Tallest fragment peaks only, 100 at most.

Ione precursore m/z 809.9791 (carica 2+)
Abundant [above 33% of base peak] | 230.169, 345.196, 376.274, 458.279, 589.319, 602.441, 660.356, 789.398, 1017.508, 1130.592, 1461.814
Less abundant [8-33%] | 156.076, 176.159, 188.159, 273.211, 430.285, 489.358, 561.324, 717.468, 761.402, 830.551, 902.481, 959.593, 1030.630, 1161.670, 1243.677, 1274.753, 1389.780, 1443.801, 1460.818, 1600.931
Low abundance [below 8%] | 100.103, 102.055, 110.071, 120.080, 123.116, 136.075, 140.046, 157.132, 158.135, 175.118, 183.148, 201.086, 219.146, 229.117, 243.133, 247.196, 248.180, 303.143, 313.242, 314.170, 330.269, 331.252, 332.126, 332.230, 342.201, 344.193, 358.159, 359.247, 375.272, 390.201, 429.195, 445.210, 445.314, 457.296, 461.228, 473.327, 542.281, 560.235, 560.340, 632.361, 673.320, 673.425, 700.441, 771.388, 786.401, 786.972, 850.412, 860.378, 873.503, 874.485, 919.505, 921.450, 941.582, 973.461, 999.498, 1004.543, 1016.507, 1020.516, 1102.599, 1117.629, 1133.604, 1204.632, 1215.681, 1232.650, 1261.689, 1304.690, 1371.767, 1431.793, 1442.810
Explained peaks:
- 376.274: y1
- 489.358: y2
- 602.441: y3
- 717.468: y4
- 830.551: y5
- 959.593: y6
- 1030.630: y7
- 1161.670: y8
- 1274.753: y9
- 345.196: b1
- 458.279: b2
- 589.319: b3
- 660.356: b4
- 789.398: b5
- 902.481: b6
- 1017.508: b7
- 1130.592: b8
- 1243.677: b9
- 359.247: y1-NH3
- 700.441: y4-NH3
- 941.582: y6-H2O
- 771.388: b5-H2O
- 999.498: b7-H2O
- 430.285: a2
- 561.324: a3
- 632.361: a4
- 761.402: a5
- 874.485: a6
- 1102.599: a8
- 1215.681: a9
- 201.086: internal-AE
- 229.117: internal-LD
- 243.133: internal-EL
- 314.170: internal-AEL
- 332.126: internal-MAE
- 342.201: internal-LDL
- 358.159: internal-ELD
- 429.195: internal-AELD
- 445.210: internal-LMAE
- 102.055: imm. E
- 230.169: cleaved tag
ID: (+229.16)-DLMAELDLLK(+229.16)
Chance of being right: 0.99
Monoisotopic mass: 1617.9417 Da; Precursor error: +1.2 ppm; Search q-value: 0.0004; Organism: Nematostella vectensis; Order not shown by the fragments: none

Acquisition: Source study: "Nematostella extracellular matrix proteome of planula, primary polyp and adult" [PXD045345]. Species: Nematostella vectensis. Conditions of this sample: material: decellularized mesoglea (extracellular matrix). Digestion of the proteins employed trypsin. MS instrument: Q Exactive.